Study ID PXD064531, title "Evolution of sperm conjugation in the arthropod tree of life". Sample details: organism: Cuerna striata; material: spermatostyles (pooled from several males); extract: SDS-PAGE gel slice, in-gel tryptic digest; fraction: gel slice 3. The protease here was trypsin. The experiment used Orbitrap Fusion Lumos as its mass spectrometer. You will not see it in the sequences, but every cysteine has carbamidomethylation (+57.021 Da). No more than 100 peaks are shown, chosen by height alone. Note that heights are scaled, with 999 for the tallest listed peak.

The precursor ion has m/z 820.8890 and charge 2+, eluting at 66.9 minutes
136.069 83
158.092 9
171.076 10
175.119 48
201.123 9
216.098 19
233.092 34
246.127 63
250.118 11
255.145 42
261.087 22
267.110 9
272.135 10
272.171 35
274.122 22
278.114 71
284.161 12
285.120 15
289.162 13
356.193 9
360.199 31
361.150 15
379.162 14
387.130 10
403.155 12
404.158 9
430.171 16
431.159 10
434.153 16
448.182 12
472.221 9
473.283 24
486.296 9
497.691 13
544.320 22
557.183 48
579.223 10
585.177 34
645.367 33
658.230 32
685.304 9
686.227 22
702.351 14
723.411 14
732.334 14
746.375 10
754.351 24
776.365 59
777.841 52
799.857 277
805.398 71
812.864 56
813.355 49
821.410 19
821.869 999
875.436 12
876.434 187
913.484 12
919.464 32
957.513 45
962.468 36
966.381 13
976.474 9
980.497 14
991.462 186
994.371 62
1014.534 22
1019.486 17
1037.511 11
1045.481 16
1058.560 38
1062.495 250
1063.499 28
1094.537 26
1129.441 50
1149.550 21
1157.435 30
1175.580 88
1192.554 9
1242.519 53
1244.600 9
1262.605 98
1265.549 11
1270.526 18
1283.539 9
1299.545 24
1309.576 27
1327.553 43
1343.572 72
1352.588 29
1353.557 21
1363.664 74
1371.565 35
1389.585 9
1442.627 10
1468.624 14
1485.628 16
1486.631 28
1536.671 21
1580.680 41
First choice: YNTSLADACTALANR [0.99]
Molecular formula: C67H109N21O25S; Backbone bonds with an ion: 13 of 14; Observed mass: 1639.763 Da; Residues whose order the peaks leave open: Y1-N2
Peaks accounted for:
1062.495	y10
876.434	y8
991.462	y9
1262.605	y12
1175.580	y11
1363.664	y13
278.114	b2
805.398	y7
175.119	y1
645.367	y6
360.199	y3
1063.499	y10 iso1
473.283	y4
261.087	b2-NH3
544.320	y5
1045.481	y10-NH3
361.150	b3-H2O
379.162	b3
289.162	y2
448.182	b4-H2O
250.118	a2
272.135	y2-NH3
404.158	ACTA internal
158.092	y1-NH3
1244.600	y12-H2O